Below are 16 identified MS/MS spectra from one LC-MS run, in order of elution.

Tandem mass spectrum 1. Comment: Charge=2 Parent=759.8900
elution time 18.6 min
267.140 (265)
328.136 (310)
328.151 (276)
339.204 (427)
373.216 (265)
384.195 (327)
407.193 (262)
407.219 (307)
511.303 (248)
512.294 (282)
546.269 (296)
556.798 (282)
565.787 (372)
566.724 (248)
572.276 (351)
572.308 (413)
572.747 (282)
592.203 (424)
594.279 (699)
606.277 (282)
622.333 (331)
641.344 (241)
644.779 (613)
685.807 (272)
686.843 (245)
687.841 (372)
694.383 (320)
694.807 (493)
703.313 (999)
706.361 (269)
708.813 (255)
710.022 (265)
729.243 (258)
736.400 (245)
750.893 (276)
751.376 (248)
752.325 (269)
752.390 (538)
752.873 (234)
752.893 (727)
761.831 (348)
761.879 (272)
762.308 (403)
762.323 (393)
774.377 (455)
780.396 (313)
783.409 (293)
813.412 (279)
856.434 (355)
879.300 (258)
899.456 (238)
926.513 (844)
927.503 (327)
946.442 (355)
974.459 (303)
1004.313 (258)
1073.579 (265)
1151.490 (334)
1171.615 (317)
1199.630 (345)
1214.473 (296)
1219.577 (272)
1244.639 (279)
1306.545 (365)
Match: KRPETNSIWMEK
Est. probability: 90%
Precursor error: -0.4 ppm
Bonds covered: 5 of 11
Peak assignments:
407.193  y3+
407.219  b7++
511.303  b4+
556.798  b9++
686.843  b11++
706.361  y5+
750.893  p-H2O++
751.376  p-NH3++
813.412  b7+
926.513  b8+

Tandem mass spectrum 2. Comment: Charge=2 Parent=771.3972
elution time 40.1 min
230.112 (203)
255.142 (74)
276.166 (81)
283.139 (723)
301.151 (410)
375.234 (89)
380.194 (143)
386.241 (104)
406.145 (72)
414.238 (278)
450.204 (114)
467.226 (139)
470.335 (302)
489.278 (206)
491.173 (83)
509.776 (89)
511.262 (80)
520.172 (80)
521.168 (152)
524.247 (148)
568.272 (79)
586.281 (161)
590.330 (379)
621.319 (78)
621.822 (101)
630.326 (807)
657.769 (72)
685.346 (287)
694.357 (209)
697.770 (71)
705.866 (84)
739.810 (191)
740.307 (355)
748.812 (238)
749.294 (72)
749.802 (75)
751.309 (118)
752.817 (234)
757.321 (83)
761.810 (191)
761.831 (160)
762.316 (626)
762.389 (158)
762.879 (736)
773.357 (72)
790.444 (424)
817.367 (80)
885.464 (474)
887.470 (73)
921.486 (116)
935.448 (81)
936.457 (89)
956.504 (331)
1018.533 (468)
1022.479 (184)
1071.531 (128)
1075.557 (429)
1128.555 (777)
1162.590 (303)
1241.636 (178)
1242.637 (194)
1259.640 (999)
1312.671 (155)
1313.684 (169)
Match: TQAIGDAGENDPLIK
Est. probability: 99%
Precursor error: +4.2 ppm
Bonds covered: 7 of 14
From protein: Angiotensin-converting enzyme (EDS130_LOCUS21717, A0A814RGW9)
Peak assignments:
230.112  b2+
283.139  b3-H2O+
301.151  b3+
386.241  a4+
414.238  b4+
470.335  y4+
568.272  b6-H2O+
586.281  b6+
621.319  y12++
621.822  y12++ 13C
762.389  p-H2O++
762.879  p-NH3++
885.464  y8+
956.504  y9+
1071.531  y10+
1128.555  y11+
1241.636  y12+
1242.637  y12+ 13C
1312.671  y13+
1313.684  y13+ 13C

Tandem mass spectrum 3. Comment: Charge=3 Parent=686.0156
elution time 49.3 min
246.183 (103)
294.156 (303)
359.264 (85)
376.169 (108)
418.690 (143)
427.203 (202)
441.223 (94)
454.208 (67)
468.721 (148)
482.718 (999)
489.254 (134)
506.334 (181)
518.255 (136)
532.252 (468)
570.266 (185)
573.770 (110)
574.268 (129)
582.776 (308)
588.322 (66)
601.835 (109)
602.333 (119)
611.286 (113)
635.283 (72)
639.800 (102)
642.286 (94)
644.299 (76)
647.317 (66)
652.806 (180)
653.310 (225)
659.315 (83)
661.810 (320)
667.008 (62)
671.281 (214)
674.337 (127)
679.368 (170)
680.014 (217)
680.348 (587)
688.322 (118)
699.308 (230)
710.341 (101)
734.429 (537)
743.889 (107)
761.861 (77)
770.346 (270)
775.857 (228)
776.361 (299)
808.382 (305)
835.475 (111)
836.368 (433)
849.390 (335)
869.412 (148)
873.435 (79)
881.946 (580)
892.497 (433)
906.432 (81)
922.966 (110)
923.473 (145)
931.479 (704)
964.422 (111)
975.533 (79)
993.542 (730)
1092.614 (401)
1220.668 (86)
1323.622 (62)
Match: GHVFEEHQVTGTPMFIVK
Est. probability: 99%
Precursor error: +0.1 ppm
Bonds covered: 16 of 17
Peak assignments:
246.183  y2+
294.156  b3+
359.264  y3+
376.169  int(PMF)
418.690  b7++
441.223  b4+
482.718  b8++
489.254  int(PMFI)
506.334  y4+
532.252  b9++
570.266  b5+
573.770  b10-H2O++
574.268  b10-NH3++
582.776  b10++
588.322  int(PMFIV)
601.835  y11-H2O++
602.333  y11-H2O++ 13C
611.286  b11++
652.806  b12-H2O++
653.310  b12-H2O++ 13C
661.810  b12++
667.008  y17+++
679.368  y12++
680.014  p-H2O+++
699.308  b6+
710.341  b13++
734.429  y6+
743.889  y13++
775.857  b14++
776.361  b14++ 13C
835.475  y7+
836.368  b7+
849.390  b15++
873.435  y15-NH3++
881.946  y15++
892.497  y8+
922.966  y16-NH3++
923.473  y16-NH3++ 13C
931.479  y16++
964.422  b8+
975.533  y9-H2O+
993.542  y9+
1092.614  y10+
1220.668  y11+

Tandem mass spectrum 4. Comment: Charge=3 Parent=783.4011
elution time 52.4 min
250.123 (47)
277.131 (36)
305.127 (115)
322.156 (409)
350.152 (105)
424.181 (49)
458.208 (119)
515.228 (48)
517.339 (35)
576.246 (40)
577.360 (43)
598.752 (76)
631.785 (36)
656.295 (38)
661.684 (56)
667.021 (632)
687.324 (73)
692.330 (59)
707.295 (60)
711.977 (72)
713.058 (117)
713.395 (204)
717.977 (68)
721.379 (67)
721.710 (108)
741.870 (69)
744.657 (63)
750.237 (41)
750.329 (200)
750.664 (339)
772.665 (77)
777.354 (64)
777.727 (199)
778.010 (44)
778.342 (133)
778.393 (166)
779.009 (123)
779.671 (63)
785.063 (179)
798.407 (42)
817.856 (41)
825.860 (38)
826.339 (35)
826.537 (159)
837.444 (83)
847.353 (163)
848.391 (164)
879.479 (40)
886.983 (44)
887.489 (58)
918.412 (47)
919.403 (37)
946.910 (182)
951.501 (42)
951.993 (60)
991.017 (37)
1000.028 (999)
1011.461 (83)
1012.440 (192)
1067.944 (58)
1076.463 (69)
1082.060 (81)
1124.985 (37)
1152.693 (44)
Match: WYPEVSHHC[+57.0215]PQTPIVLVGTK
Est. probability: 90%
Precursor error: +1.3 ppm
Bonds covered: 8 of 19
Peak assignments:
322.156  a2+
350.152  b2+
517.339  y5+
576.246  b4+
598.752  b9++
667.021  y18+++
687.324  int(PEVSHH)
721.379  y19+++
721.710  y19+++ 13C
777.727  p-NH3+++
826.537  y8+
837.444  y15++
886.983  y16++
887.489  y16++ 13C
951.501  y17++
991.017  y18-H2O++
1000.028  y18++
1152.693  y11+

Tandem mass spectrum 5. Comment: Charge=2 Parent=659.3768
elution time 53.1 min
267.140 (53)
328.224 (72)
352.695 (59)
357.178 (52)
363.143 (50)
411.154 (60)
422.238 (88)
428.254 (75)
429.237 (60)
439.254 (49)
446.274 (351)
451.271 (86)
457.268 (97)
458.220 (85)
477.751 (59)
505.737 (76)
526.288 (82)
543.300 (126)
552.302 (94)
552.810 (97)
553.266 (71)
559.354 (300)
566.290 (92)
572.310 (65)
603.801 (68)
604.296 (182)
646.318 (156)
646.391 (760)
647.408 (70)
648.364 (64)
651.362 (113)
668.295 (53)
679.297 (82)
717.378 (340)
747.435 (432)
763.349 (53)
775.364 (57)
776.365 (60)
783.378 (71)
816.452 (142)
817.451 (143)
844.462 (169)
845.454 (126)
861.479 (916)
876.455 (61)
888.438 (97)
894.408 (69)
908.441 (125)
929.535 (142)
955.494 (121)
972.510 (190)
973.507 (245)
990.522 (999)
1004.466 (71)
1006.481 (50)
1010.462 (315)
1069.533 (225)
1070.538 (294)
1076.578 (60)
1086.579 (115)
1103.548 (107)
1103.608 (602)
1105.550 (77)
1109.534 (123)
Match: TLLENTSITIGR
Est. probability: 99%
Precursor error: +6.9 ppm
Bonds covered: 8 of 11
Peak assignments:
328.224  b3+
357.178  int(LEN)
422.238  y8-H2O++
428.254  y4-H2O+
439.254  b4-H2O+
446.274  y4+
457.268  b4+
543.300  y10-H2O++
552.302  y10++
559.354  y5+
646.391  y6+
747.435  y7+
844.462  y8-NH3+
861.479  y8+
955.494  b9-H2O+
972.510  y9-H2O+
973.507  b9+
990.522  y9+
1086.579  y10-NH3+
1103.608  y10+

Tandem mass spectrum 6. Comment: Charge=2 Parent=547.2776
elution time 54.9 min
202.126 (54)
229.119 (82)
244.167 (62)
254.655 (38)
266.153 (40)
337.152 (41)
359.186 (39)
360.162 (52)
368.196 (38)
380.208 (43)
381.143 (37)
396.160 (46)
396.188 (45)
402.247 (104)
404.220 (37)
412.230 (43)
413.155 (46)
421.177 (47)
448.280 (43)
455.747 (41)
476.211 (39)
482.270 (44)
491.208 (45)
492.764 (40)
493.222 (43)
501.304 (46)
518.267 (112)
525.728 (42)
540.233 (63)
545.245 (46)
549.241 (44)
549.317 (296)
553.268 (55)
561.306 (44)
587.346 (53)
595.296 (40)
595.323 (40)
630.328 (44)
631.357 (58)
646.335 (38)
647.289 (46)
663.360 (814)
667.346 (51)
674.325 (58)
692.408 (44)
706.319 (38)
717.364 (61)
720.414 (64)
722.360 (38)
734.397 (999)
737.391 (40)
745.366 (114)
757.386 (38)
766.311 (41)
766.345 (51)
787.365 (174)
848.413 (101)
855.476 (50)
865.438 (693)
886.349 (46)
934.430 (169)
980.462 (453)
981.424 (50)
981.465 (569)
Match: LDMANFNIR
Est. probability: 99%
Precursor error: +1.9 ppm
Bonds covered: 6 of 8
Peak assignments:
229.119  b2+
359.186  y6-NH3++
360.162  b3+
402.247  y3+
545.245  b5+
549.317  y4+
646.335  y5-NH3+
663.360  y5+
717.364  y6-NH3+
734.397  y6+
848.413  y7-NH3+
865.438  y7+
980.462  y8+

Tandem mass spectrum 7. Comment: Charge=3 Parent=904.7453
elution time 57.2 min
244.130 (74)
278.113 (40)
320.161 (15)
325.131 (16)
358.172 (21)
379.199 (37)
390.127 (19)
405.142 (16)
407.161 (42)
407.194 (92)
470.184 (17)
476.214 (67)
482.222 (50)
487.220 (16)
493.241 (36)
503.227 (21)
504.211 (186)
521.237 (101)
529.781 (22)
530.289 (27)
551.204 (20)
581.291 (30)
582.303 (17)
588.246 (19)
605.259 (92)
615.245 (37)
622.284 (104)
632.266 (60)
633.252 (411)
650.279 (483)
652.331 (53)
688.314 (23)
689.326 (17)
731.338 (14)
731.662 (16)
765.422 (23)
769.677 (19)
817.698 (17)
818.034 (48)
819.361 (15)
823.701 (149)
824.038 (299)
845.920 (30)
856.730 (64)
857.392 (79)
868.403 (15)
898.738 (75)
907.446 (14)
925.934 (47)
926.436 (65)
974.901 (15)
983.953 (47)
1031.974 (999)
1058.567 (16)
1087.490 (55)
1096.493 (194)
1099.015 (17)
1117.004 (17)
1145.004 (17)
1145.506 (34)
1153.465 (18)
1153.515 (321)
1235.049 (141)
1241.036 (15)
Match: SGVYNEPDC[+57.0215]SSTELDHGVLAVGYDK
Est. probability: 90%
Precursor error: +4.4 ppm
Bonds covered: 12 of 24
Peak assignments:
244.130  b3+
278.113  int(YN)
320.161  int(GVY)
379.199  a4+
407.194  b4+
482.222  y4+
493.241  a5+
503.227  b5-H2O+
504.211  b5-NH3+
521.237  b5+
529.781  y10++
581.291  y5+
622.284  a6+
632.266  b6-H2O+
633.252  b6-NH3+
650.279  b6+
652.331  y6+
765.422  y7+
823.701  y22+++
824.038  y22+++ 13C
845.920  y16++
856.730  y23+++
898.738  p-H2O+++
925.934  y17++
926.436  y17++ 13C
1031.974  y19++
1058.567  y10+
1087.490  y20-H2O++
1096.493  y20++
1145.004  y21-NH3++
1145.506  y21-NH3++ 13C
1153.515  y21++
1235.049  y22++

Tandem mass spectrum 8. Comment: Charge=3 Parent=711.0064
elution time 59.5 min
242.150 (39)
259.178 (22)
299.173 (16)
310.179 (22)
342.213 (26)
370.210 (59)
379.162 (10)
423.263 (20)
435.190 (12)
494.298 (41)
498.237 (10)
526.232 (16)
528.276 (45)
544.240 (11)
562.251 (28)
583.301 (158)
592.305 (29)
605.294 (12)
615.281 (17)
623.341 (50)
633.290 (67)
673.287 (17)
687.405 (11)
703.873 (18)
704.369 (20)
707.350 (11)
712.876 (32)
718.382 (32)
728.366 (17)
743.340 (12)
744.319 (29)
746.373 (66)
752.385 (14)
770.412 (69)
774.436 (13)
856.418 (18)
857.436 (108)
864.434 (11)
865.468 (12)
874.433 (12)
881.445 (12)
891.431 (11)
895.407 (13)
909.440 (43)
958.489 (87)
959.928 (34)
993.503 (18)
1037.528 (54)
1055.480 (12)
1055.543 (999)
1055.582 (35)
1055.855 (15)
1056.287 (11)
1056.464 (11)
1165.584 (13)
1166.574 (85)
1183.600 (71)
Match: IVEIDAHC[+57.0215]GC[+57.0215]AMSGLIADAK
Est. probability: 90%
Precursor error: +3.1 ppm
Bonds covered: 5 of 19
Peak assignments:
498.237  b9++
623.341  b6-H2O+
687.405  y7+
774.436  y8+
895.407  y17++
959.928  y18++

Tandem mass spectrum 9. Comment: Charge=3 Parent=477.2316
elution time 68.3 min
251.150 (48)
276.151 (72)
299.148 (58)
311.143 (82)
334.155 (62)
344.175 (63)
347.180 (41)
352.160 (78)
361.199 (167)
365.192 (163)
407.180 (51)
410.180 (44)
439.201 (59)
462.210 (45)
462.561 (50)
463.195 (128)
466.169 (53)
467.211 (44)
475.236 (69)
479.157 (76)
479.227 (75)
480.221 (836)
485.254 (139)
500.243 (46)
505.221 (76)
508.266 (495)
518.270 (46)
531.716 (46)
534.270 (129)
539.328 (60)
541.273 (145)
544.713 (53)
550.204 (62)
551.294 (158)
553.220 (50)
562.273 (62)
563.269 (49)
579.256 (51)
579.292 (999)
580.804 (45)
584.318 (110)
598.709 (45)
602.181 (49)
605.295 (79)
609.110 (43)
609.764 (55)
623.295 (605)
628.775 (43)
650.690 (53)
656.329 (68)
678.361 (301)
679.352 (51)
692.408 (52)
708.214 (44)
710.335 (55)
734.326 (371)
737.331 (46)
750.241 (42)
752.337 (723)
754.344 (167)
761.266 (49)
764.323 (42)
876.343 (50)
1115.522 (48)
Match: NIHDVVEDFWR
Est. probability: 99%
Precursor error: -3.9 ppm
Bonds covered: 7 of 10
Peak assignments:
251.150  int(IH)
334.155  int(FW)
344.175  y2-NH3+
347.180  b3-H2O+
352.160  int(HDV)
361.199  y2+
365.192  b3+
462.210  b4-H2O+
463.195  b4-NH3+
480.221  b4+
508.266  y3+
551.294  a5+
579.292  b5+
623.295  y4+
678.361  b6+
734.326  y5-H2O+
752.337  y5+

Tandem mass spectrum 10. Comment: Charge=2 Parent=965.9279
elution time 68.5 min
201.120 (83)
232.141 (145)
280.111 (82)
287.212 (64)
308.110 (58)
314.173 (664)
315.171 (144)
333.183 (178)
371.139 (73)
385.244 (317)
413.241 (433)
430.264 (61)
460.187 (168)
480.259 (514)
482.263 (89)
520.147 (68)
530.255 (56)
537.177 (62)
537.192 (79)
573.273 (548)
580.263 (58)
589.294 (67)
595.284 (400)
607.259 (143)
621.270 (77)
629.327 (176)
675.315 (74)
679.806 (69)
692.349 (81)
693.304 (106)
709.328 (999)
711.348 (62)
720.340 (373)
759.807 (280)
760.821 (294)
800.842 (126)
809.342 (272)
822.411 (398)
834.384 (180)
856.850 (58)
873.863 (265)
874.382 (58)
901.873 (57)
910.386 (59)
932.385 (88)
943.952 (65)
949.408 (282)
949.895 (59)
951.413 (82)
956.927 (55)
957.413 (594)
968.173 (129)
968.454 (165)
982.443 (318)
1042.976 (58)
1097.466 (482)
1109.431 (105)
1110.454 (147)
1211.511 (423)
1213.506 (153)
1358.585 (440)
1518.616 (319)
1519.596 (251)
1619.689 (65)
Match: IAEVC[+57.0215]FNDC[+57.0215]INDFTGR
Est. probability: 99%
Precursor error: +3.3 ppm
Bonds covered: 13 of 15
Peak assignments:
232.141  y2+
314.173  b3+
333.183  y3+
385.244  a4+
413.241  b4+
460.187  int(AEVC[+57.0215])
480.259  y4+
537.177  int(C[+57.0215]FND)
573.273  b5+
595.284  y5+
692.349  a6+
709.328  y6+
720.340  b6+
759.807  y12++
800.842  y13-NH3++
809.342  y13++
822.411  y7+
834.384  b7+
873.863  y14++
932.385  b8-NH3+
949.408  b8+
956.927  p-H2O++
957.413  p-NH3++
982.443  y8+
1097.466  y9+
1109.431  b9+
1211.511  y10+
1358.585  y11+
1518.616  y12+

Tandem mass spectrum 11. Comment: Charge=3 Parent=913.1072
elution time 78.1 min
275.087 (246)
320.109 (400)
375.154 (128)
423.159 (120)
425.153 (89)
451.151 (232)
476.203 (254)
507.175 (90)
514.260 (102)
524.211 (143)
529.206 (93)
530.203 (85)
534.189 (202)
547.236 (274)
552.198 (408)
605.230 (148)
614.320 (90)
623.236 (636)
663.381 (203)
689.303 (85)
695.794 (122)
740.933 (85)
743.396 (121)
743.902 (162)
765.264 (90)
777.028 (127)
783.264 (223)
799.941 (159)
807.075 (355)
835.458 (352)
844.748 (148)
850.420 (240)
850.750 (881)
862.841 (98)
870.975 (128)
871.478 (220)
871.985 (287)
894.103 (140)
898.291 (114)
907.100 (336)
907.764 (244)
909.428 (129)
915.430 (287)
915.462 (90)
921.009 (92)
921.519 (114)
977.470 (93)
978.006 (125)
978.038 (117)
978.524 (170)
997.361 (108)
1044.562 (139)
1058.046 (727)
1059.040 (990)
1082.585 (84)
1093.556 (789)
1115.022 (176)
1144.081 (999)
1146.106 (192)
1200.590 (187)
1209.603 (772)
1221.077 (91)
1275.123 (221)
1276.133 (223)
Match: GMMMTAC[+57.0215]DVAAIC[+57.0215]KPWEIQQVVAK
Est. probability: 99%
Precursor error: +2.5 ppm
Bonds covered: 13 of 23
Peak assignments:
320.109  b3+
451.151  b4+
534.189  b5-H2O+
552.198  b5+
605.230  b6-H2O+
623.236  b6+
663.381  y11++
743.396  y12++
743.902  y12++ 13C
783.264  b7+
799.941  y13++
835.458  y14++
850.420  y22+++
870.975  y15++
871.478  y15++ 13C
871.985  y15++ 13C2
894.103  y23+++
898.291  b8+
907.100  p-H2O+++
997.361  b9+
1058.046  y18++
1093.556  y19++
1144.081  y20++
1200.590  y21-H2O++
1209.603  y21++
1275.123  y22++

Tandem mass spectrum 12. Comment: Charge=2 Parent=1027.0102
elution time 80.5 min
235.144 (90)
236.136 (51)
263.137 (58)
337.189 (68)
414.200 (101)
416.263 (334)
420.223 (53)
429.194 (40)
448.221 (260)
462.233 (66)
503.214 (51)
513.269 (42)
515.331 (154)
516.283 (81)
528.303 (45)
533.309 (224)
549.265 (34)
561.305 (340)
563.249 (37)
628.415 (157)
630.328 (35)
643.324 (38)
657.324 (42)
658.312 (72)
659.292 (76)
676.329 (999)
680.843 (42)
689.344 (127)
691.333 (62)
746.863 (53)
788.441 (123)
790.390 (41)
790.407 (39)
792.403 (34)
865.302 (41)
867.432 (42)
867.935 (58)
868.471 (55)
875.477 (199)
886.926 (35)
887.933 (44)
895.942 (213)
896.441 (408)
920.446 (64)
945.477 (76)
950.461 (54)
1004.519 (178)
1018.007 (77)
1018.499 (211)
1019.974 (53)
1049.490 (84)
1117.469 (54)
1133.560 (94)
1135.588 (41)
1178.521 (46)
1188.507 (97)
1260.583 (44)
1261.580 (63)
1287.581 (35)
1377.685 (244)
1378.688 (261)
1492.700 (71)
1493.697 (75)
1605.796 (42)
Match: YVGQLDPFEESC[+57.0215]LVQLR
Est. probability: 99%
Precursor error: +3.5 ppm
Bonds covered: 13 of 16
Peak assignments:
235.144  a2+
263.137  b2+
414.200  int(GQLD)
416.263  y3+
420.223  a4+
448.221  b4+
503.214  int(PFEE)
515.331  y4+
533.309  a5+
561.305  b5+
628.415  y5+
658.312  b6-H2O+
676.329  b6+
689.344  y11++
746.863  y12++
788.441  y6+
867.432  y14++
867.935  y14++ 13C
875.477  y7+
886.926  y15-H2O++
895.942  y15++
896.441  y15++ 13C
920.446  b8+
945.477  y16++
1004.519  y8+
1018.007  p-H2O++
1018.499  p-NH3++
1049.490  b9+
1133.560  y9+
1377.685  y11+
1378.688  y11+ 13C
1492.700  y12+
1493.697  y12+ 13C
1605.796  y13+

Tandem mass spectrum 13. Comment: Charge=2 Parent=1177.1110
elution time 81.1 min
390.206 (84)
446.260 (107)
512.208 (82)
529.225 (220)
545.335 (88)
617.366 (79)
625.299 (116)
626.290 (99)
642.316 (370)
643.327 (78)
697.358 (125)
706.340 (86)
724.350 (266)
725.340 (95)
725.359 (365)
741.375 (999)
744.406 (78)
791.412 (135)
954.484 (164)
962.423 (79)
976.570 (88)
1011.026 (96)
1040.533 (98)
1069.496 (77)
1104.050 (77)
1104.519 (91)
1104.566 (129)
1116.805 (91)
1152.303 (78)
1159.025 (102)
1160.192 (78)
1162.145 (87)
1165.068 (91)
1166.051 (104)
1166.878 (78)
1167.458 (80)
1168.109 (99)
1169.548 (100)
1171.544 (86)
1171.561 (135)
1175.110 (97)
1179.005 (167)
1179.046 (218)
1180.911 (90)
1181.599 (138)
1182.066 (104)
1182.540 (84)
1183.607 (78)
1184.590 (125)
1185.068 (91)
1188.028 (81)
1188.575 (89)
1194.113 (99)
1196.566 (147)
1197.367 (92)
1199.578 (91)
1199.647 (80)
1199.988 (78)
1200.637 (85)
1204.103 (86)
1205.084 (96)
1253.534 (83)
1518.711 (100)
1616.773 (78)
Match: RNPELDKEAQQWIEAVIGEK
Est. probability: 90%
Precursor error: +0.0 ppm
Bonds covered: 6 of 19
Peak assignments:
446.260  y4+
545.335  y5+
697.358  a6+
725.359  b6+
954.484  b16++
1011.026  b17++
1104.050  b19++
1168.109  p-H2O++
1181.599  b10+

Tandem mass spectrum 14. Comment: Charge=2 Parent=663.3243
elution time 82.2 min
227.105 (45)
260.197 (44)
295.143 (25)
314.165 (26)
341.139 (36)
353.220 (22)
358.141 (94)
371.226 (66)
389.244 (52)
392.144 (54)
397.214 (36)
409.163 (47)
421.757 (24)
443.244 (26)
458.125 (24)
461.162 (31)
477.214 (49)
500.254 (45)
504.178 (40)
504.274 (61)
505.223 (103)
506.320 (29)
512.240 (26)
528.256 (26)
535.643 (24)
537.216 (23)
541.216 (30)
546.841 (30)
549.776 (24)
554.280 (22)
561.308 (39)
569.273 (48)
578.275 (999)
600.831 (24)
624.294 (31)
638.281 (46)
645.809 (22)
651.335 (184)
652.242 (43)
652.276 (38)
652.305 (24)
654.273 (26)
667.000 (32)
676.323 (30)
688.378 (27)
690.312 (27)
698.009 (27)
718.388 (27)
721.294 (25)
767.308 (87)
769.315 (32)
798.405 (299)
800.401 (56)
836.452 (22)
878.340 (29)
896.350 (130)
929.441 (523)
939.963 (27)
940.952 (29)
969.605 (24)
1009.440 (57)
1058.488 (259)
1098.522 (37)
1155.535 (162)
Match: GLPEMFFDEIK
Est. probability: 99%
Precursor error: -2.5 ppm
Bonds covered: 8 of 10
Peak assignments:
227.105  int(PE)
260.197  y2+
295.143  int(FF)
358.141  int(PEM)
371.226  y3-H2O+
389.244  y3+
392.144  int(FDE)
397.214  b4+
500.254  a5+
504.274  y4+
528.256  b5+
541.216  int(MFFD)
569.273  y9-H2O++
578.275  y9++
651.335  y5+
767.308  int(PEMFFD)
798.405  y6+
929.441  y7+
1058.488  y8+
1155.535  y9+

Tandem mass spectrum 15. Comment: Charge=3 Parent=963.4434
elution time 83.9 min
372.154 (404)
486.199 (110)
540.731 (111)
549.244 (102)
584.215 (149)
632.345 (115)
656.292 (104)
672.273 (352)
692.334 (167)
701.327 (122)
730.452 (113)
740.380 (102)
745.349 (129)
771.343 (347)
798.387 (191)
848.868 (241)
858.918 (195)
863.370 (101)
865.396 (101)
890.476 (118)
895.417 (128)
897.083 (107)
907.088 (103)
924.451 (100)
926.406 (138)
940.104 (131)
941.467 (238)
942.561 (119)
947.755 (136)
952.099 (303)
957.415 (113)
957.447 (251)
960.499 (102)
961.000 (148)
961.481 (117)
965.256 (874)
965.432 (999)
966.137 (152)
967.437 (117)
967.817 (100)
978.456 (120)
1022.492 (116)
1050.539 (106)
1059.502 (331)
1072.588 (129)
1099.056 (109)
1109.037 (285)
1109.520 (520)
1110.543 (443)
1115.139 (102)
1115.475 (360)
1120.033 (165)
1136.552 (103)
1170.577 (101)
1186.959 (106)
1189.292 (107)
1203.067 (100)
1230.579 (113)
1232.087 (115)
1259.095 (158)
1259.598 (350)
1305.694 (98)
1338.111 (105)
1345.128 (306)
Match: AQGDGGWVC[+57.0215]LQNC[+57.0215]HLAVSWMQTLEK
Est. probability: 90%
Precursor error: -4.2 ppm
Bonds covered: 10 of 24
Peak assignments:
372.154  b4+
486.199  b6+
672.273  b7+
771.343  b8+
848.868  b15++
858.918  y14++
897.083  y23+++
957.447  p-H2O+++
1022.492  y8+
1059.502  y17++
1109.037  y18++
1230.579  y20++
1259.095  y21++
1259.598  y21++ 13C
1305.694  y11+
1345.128  y23++

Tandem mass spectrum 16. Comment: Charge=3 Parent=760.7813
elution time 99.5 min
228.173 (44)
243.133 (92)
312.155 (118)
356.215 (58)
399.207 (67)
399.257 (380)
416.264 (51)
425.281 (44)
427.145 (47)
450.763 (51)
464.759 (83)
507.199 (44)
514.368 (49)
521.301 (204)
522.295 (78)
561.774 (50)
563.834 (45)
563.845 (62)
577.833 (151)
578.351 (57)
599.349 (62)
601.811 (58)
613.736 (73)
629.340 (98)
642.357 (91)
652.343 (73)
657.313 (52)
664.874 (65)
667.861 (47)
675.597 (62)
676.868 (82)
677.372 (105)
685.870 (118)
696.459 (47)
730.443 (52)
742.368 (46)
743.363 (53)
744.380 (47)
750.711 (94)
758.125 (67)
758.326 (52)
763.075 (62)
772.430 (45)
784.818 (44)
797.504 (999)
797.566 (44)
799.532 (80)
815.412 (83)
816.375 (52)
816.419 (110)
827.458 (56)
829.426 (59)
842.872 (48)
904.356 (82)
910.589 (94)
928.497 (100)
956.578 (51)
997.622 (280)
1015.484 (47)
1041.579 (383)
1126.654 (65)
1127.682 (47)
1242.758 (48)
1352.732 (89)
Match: ITDEKDLIIIESLPWLLLR
Est. probability: 90%
Precursor error: +3.5 ppm
Bonds covered: 8 of 18
Peak assignments:
243.133  int(IE)
312.155  b3-H2O+
356.215  int(IIE)
399.207  b7-H2O++
399.257  y6++
464.759  b8++
514.368  y4+
521.301  b9++
563.834  y9++
577.833  b10++
642.357  b11++
676.868  b12-H2O++
677.372  b12-NH3++
685.870  b12++
797.504  y6+
815.412  b7+
910.589  y7+
928.497  b8+
997.622  y8+
1041.579  b9+
1126.654  y9+
1352.732  b12-H2O+

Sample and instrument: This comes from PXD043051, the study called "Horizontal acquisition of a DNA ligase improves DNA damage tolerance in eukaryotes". Taxon: Adineta vaga. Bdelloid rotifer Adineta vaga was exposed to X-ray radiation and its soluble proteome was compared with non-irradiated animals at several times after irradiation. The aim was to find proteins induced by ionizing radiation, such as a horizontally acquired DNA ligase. Recorded for this sample: material: whole animal soluble protein extract. Proteins were proteolysed with trypsin. These spectra were measured on timsTOF Pro.